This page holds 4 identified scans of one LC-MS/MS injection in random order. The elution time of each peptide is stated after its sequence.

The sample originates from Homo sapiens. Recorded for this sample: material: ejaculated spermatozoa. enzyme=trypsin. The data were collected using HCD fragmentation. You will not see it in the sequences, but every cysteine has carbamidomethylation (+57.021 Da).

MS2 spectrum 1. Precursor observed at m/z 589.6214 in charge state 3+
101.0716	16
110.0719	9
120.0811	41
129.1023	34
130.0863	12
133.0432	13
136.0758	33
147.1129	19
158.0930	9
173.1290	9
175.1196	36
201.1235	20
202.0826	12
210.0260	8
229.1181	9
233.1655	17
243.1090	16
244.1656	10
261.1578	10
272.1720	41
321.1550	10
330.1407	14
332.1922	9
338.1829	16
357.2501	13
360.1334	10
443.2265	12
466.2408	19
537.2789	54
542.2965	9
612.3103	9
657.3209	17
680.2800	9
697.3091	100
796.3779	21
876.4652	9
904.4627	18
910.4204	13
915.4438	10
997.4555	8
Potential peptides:
  ISNQVDLSNVCAQYR [99%]
Marked peaks: 101.0716 -> Imm-Q, 133.0432 -> Imm-C(cam), 136.0758 -> Imm-Y, 158.0930 -> y1-NH3, 173.1290 -> a2, 175.1196 -> y1, 201.1235 -> b2, 202.0826 -> int(SN), 229.1181 -> int(DL), 243.1090 -> int(NQ), 321.1550 -> y2-NH3, 330.1407 -> int(SNQ), 338.1829 -> y2, 360.1334 -> int(CAQ), 443.2265 -> b4, 466.2408 -> y3, 537.2789 -> y4, 542.2965 -> b5, 657.3209 -> b6, 680.2800 -> y5-NH3, 697.3091 -> y5, 796.3779 -> y6, 910.4204 -> y7, 997.4555 -> y8
Recorded at 33.3 min

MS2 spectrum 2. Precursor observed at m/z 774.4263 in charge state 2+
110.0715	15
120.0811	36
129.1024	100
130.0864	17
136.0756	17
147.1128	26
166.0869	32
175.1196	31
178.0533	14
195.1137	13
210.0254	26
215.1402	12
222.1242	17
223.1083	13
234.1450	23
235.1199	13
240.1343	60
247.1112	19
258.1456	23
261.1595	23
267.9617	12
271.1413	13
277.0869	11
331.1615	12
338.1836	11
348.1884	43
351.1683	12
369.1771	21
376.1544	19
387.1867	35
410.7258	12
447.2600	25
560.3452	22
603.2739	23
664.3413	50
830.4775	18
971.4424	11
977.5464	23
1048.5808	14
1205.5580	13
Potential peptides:
  EKELAFGNVLVNSK [99%]
Marked peaks: 120.0811 -> Imm-F, 129.1024 -> y1-H2O, 130.0864 -> y1-NH3, 147.1128 -> y1, 234.1450 -> y2, 240.1343 -> b2-H2O, 258.1456 -> b2, 271.1413 -> int(GNV), 331.1615 -> y3-NH3, 348.1884 -> y3, 369.1771 -> b3-H2O, 387.1867 -> b3, 447.2600 -> y4, 560.3452 -> y5, 830.4775 -> y8, 977.5464 -> y9, 1048.5808 -> y10
Recorded at 34.6 min

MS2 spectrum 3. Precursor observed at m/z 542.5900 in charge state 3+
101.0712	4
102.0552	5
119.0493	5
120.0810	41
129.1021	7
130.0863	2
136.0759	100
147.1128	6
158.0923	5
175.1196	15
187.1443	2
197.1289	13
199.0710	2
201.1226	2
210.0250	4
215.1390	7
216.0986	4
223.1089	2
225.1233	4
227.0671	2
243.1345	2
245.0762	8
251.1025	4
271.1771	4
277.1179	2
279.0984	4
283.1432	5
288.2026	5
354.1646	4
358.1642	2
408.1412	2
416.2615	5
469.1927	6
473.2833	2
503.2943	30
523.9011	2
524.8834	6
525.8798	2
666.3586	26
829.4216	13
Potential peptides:
  ELEDYFYYSQLR [99%]
Marked peaks: 101.0712 -> Imm-Q, 102.0552 -> a1, 120.0810 -> Imm-F, 136.0759 -> Imm-Y, 158.0923 -> y1-NH3, 175.1196 -> y1, 215.1390 -> a2, 216.0986 -> int(SQ), 223.1089 -> int(YS-CO), 225.1233 -> b2-H2O, 227.0671 -> int(ED-H2O), 243.1345 -> b2, 245.0762 -> int(ED), 251.1025 -> int(YS), 271.1771 -> y2-NH3, 279.0984 -> int(DY), 288.2026 -> y2, 354.1646 -> b3-H2O, 358.1642 -> int(LED), 408.1412 -> int(EDY), 416.2615 -> y3, 469.1927 -> b4-H2O, 503.2943 -> y4, 666.3586 -> y5, 829.4216 -> y6
Recorded at 47.7 min

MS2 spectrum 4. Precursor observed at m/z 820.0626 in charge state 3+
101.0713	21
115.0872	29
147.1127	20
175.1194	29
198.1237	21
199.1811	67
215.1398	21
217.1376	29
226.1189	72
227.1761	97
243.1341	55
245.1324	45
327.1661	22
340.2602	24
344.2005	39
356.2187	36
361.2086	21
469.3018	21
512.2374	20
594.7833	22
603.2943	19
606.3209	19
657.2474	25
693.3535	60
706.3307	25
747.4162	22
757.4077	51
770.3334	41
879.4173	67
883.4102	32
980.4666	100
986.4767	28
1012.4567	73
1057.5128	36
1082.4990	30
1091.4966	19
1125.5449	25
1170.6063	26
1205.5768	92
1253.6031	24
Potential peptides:
  DM(ox)WAHLLELQPQTGESSSGISR [99%]
Marked peaks: 101.0713 -> Imm-Q, 175.1194 -> y1, 198.1237 -> int(QP-CO), 199.1811 -> int(LL-CO), 215.1398 -> int(LE-CO), 226.1189 -> int(QP), 227.1761 -> int(LL), 243.1341 -> int(LE), 327.1661 -> int(PQT), 356.2187 -> int(LLE), 469.3018 -> int(LLEL), 594.7833 -> y12-NH3++, 603.2943 -> y12++, 606.3209 -> y6, 657.2474 -> b5, 693.3535 -> y7, 706.3307 -> b6-CH4SO, 770.3334 -> b6, 879.4173 -> y9, 883.4102 -> b7, 980.4666 -> y10, 1012.4567 -> b8, 1091.4966 -> y11-NH3, 1125.5449 -> b9, 1205.5768 -> y12, 1253.6031 -> b10
Recorded at 45.7 min